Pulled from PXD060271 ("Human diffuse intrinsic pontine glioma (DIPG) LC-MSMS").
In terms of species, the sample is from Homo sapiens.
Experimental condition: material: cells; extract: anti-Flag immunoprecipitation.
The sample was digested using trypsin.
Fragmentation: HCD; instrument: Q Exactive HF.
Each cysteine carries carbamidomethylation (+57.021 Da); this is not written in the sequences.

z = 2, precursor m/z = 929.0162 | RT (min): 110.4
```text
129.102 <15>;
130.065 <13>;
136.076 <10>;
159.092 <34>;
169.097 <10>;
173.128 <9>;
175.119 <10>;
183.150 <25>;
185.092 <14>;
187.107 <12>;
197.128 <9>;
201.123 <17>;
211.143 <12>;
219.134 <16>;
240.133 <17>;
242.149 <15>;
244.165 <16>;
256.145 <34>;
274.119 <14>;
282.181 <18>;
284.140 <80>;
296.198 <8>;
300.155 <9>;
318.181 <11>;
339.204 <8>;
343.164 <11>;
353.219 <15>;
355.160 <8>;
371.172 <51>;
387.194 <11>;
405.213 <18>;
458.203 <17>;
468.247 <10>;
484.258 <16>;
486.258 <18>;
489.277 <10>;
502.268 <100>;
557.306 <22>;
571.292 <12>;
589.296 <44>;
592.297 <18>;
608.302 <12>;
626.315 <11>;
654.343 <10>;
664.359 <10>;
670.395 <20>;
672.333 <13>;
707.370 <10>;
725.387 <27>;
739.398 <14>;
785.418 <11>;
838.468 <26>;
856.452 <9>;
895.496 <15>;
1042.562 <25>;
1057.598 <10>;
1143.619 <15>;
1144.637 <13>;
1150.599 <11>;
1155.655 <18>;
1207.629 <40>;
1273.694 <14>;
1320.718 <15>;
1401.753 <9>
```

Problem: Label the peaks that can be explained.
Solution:
ion	m/z
immonium W	159.092
b2-H2O+	169.097
internal SP	185.092
b2+	187.107
y2-H2O+	201.123
y2+	219.134
internal PAA	240.133
internal ALG	242.149
internal PW-CO	256.145
internal WS	274.119
b3-H2O+	282.181
internal PW	284.140
internal LAD	300.155
internal LGF	318.181
b4-H2O+	353.219
internal ADPA	355.160
internal SPW	371.172
y3+	405.213
internal SPWS	458.203
b5-H2O+	468.247
y4-H2O+	484.258
b5+	486.258
y4+	502.268
internal PAALGF	557.306
y5-H2O+	571.292
y5+	589.296
b7+	654.343
b8-H2O+	707.370
b8+	725.387
b9+	838.468
b10+	895.496
b11+	1042.562
b12+	1155.655

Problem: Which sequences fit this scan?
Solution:
1) VSLADPAALGFIISPWSL (99%)

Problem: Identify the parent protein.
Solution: Tyrosine-protein phosphatase non-receptor type 13 (PTPN13, Q12923), residues 39 to 56.

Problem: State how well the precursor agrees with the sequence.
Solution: Using the theoretical m/z of 929.0115, one obtains an error of +5.1 ppm.

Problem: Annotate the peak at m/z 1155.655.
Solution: The peak at m/z 1155.655 is b12+: the first 12 residues (VSLADPAALGFI), charge 1+.

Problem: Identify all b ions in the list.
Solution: b2, b5, b7, b8, b9, b10, b11 and b12.